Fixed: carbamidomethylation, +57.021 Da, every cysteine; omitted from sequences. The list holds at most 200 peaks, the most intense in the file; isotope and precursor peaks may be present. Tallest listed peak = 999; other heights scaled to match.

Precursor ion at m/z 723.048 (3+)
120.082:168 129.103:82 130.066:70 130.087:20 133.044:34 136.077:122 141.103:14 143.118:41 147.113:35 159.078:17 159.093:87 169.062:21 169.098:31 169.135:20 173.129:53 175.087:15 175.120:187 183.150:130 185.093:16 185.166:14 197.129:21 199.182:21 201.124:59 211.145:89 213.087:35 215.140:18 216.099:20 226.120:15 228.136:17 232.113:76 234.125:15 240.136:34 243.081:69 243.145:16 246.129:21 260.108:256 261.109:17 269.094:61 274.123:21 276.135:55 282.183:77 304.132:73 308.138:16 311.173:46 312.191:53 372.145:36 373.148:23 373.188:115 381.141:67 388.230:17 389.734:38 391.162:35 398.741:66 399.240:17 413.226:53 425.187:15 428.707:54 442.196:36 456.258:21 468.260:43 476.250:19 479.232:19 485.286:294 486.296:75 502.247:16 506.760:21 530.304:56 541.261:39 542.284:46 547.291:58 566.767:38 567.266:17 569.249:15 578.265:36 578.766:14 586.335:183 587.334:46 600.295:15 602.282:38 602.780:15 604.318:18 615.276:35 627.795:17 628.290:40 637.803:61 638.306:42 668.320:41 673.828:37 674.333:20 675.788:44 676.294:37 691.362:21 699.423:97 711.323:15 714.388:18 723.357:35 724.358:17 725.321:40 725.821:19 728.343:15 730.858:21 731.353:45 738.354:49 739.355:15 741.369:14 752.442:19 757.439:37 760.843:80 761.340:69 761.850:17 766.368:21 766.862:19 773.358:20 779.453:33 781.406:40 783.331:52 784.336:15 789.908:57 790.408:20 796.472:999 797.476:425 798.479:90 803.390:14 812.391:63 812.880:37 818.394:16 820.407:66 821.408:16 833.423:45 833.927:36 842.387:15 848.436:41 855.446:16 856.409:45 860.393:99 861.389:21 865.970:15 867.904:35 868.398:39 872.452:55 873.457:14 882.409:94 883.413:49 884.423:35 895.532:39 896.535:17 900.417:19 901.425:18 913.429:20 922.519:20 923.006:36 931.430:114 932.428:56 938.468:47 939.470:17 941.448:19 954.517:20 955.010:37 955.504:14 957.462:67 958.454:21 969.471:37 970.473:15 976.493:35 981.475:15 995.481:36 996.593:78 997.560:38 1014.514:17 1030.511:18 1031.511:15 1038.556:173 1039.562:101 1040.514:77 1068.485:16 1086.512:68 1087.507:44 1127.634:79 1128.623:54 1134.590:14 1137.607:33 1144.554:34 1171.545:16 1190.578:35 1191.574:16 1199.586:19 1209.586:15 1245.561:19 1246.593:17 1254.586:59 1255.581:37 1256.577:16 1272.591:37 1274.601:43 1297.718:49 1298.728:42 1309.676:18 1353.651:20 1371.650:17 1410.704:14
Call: VCLVGM[Oxidation]GHGIMTVPLTPAAAR 0.99
Chemical formula: C93H159N27O26S3
Monoisotopic mass: 2166.1112 Da
Share of listed intensity explained: 40%
Bond coverage: 13 of 20
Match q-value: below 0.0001
Protein match: Sorbitol dehydrogenase (SDH, Q9FJ95)
Protein positions: 281-301
Order not fixed by the main ion series: V1-C2, G5-H8, G9-I10
Explained peaks:
133.044,immonium C(cam)
175.120,y1
232.113,a2
240.136,int PAA
243.145,y5++
260.108,b2
261.109,b2 13C
304.132,int VGM[Oxidation]
311.173,int PAAA
312.191,int PLT
373.188,b3
388.230,y4
389.734,y8-H2O++
398.741,y8++
399.240,y8++ 13C
468.260,y5-NH3
485.286,y5
586.335,y6
587.334,y6 13C
627.795,b12-H2O++
699.423,y7
779.453,y8-NH3
796.472,y8
797.476,y8 13C
798.479,y8 13C2
848.436,y17++
895.532,y9
896.535,y9 13C
922.519,y19-CH4SO++
954.517,y19++
996.593,y10
1040.514,b10
1127.634,y11
1171.545,b11
1254.586,b12-H2O
1255.581,b12-H2O 13C
1256.577,b12-H2O 13C2
1272.591,b12
1297.718,y13
1298.728,y13 13C
1353.651,b13-H2O
1371.650,b13

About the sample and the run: The biological material was derived from Arabidopsis thaliana. Recorded for this sample: strain: Col-0; genotype: wild type; material: seedlings (cotyledons); treatment: lincomycin; time: 6 days after sowing; extract: soluble protein fraction. The digesting enzyme was trypsin. Run on Q Exactive.